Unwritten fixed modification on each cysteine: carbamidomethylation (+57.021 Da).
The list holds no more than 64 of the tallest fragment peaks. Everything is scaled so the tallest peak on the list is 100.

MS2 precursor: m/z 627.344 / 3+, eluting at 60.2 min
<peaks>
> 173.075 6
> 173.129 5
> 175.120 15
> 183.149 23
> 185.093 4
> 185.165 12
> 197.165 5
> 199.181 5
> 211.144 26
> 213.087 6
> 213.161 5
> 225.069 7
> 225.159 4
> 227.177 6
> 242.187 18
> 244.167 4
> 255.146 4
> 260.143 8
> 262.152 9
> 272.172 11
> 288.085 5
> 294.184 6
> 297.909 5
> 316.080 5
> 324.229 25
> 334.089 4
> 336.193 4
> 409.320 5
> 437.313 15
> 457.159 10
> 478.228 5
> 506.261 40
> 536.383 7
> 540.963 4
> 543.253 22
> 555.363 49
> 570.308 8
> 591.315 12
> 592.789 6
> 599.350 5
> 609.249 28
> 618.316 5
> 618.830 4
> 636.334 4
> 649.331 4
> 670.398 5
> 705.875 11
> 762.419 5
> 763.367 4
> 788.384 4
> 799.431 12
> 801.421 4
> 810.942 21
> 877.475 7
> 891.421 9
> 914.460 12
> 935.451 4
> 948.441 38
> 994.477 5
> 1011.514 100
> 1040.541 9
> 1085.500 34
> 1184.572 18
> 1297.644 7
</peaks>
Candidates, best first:
  MKPIIIVHGGAGDISESR, probability 0.99
PTMs: none | Chemical formula: C81H138N24O25S | Theoretical neutral mass: 1878.9986 Da | Bond coverage: 13 of 17 | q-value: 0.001 | Termini: one end was not made by the enzyme | Order taken from the database: M1-K2, G10-A11, G12-D13, S15-E16
Ions assigned:
<peaks>
> 173.075 6 (?)
> 173.129 5 (?)
> 175.120 15 (y1)
> 183.149 23 (?)
> 185.093 4 (?)
> 185.165 12 (?)
> 197.165 5 (?)
> 199.181 5 (?)
> 211.144 26 (?)
> 213.087 6 (?)
> 213.161 5 (?)
> 225.069 7 (?)
> 225.159 4 (?)
> 227.177 6 (?)
> 242.187 18 (?)
> 244.167 4 (?)
> 255.146 4 (?)
> 260.143 8 (b2)
> 262.152 9 (y2)
> 272.172 11 (?)
> 288.085 5 (?)
> 294.184 6 (?)
> 297.909 5 (?)
> 316.080 5 (?)
> 324.229 25 (internal PII)
> 334.089 4 (?)
> 336.193 4 (?)
> 409.320 5 (?)
> 437.313 15 (internal PIII)
> 457.159 10 (?)
> 478.228 5 (y4)
> 506.261 40 (?)
> 536.383 7 (internal PIIIV)
> 540.963 4 (y16(3+))
> 543.253 22 (y11(2+))
> 555.363 49 (?)
> 570.308 8 (?)
> 591.315 12 (y5)
> 592.789 6 (y12(2+))
> 599.350 5 (?)
> 609.249 28 (?)
> 618.316 5 (?)
> 618.830 4 (?)
> 636.334 4 (?)
> 649.331 4 (y13(2+))
> 670.398 5 (?)
> 705.875 11 (y14(2+))
> 762.419 5 (y15(2+))
> 763.367 4 (y7)
> 788.384 4 (?)
> 799.431 12 (?)
> 801.421 4 (b16-NH3(2+))
> 810.942 21 (y16(2+))
> 877.475 7 (?)
> 891.421 9 (y9)
> 914.460 12 (?)
> 935.451 4 (?)
> 948.441 38 (y10)
> 994.477 5 (?)
> 1011.514 100 (?)
> 1040.541 9 (?)
> 1085.500 34 (y11)
> 1184.572 18 (y12)
> 1297.644 7 (y13)
</peaks>

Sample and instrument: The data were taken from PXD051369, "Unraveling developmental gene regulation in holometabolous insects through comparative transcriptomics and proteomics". Taxonomy: Bombyx mori. Experimental condition: material: whole animal; time: pupa, day 3 post-pupation; stage: pupa. Enzyme used for proteolysis: trypsin. Acquired on Orbitrap Exploris 480 with HCD.